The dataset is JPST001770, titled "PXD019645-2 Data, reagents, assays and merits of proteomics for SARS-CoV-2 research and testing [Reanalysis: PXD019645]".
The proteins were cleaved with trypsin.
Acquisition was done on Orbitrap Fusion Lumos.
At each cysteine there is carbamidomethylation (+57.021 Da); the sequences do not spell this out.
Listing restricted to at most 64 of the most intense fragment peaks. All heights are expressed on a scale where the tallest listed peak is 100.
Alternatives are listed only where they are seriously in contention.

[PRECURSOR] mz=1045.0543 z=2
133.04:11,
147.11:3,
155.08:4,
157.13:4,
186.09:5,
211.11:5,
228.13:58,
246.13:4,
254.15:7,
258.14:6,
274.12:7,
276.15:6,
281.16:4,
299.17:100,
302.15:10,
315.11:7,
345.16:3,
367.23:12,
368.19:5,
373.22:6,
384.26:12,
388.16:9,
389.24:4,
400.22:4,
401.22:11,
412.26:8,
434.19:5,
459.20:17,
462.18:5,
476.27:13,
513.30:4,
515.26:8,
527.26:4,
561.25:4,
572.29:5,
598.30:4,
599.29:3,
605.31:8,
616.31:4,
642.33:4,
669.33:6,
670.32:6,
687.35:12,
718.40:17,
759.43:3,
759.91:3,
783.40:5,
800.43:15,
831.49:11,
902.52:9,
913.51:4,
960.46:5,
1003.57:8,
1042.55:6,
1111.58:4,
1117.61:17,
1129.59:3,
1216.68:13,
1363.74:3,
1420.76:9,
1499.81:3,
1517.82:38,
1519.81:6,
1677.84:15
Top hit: LNAICPGFVNTAILESIEK (0.99)
Modifications: only the fixed ones; Chemical formula: C93H153N23O29S; Calculated monoisotopic mass: 2088.0925 Da; Precursor error: +0.7 ppm; Matched intensity: 77%; Bonds covered: 17 of 18; Observed mass: 2088.094 Da
Fragment annotation:
133.04:11 [immonium C(cam)],
147.11:3 [y1],
155.08:4 [int. PG],
157.13:4 [?],
186.09:5 [int. NA],
211.11:5 [b2-NH3],
228.13:58 [b2],
246.13:4 [int. IC-CO],
254.15:7 [?],
258.14:6 [y2-H2O],
274.12:7 [int. IC],
276.15:6 [y2],
281.16:4 [b3-H2O],
299.17:100 [b3],
302.15:10 [int. PGF],
315.11:7 [int. CPG],
345.16:3 [int. AIC],
367.23:12 [?],
368.19:5 [?],
373.22:6 [?],
384.26:12 [a4],
388.16:9 [?],
389.24:4 [y3],
400.22:4 [int. NTAI],
401.22:11 [int. PGFV],
412.26:8 [b4],
434.19:5 [?],
459.20:17 [int. NAIC],
462.18:5 [int. CPGF],
476.27:13 [y4],
513.30:4 [?],
515.26:8 [int. PGFVN],
527.26:4 [?],
561.25:4 [?],
572.29:5 [b5],
598.30:4 [?],
599.29:3 [?],
605.31:8 [y5],
616.31:4 [int. PGFVNT],
642.33:4 [?],
669.33:6 [b6],
670.32:6 [?],
687.35:12 [?],
718.40:17 [y6],
759.43:3 [?],
759.91:3 [?],
783.40:5 [?],
800.43:15 [?],
831.49:11 [y7],
902.52:9 [y8],
913.51:4 [?],
960.46:5 [?],
1003.57:8 [y9],
1042.55:6 [?],
1111.58:4 [?],
1117.61:17 [y10],
1129.59:3 [?],
1216.68:13 [y11],
1363.74:3 [y12],
1420.76:9 [y13],
1499.81:3 [y14-H2O],
1517.82:38 [y14],
1519.81:6 [?],
1677.84:15 [y15]